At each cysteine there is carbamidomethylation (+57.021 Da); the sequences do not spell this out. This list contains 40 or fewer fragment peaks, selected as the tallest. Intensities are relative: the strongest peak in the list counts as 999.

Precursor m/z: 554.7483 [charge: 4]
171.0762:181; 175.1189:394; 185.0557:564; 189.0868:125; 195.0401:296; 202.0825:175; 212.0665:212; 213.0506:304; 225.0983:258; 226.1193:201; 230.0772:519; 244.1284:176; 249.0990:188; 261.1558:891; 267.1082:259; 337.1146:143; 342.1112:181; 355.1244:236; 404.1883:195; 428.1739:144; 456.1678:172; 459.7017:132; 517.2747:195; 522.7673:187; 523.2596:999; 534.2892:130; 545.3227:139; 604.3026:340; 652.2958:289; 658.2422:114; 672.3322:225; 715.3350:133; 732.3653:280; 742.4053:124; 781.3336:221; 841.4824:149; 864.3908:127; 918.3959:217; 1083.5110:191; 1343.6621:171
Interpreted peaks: y2 +NK 261.1558, y5 +FED 652.2958, y6 +E 781.3336, y7 +H 918.3959, y7^2+ 459.7017, y11 1343.6621, y11^2+ 672.3322, y13^3+ +SH 523.2596, y14^2+ +C 864.3908, b2 +DN 230.0772, y2-17 244.1284, b2-18 212.0665, b2-17 213.0506, a2 202.0825, ST-18 internal 171.0762, ST internal 189.0868, SH internal 225.0983, HE-18 internal 249.0990, HE internal 267.1082, ACSH internal 456.1678
Candidate sequences:
- DNSTACSHPVTKHEFEDNK: strong, 90%
Calculated mass: 2214.9600 Da | Matched intensity: 57% | Cleavages seen: 8 of 18 | Order taken from the database: D1-N2, S3-A5, S7-H8, P9-K12, F15-D17, N18-K19

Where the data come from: Biological source: Homo sapiens. Digestion enzyme: trypsin. Spectra were acquired by HCD fragmentation.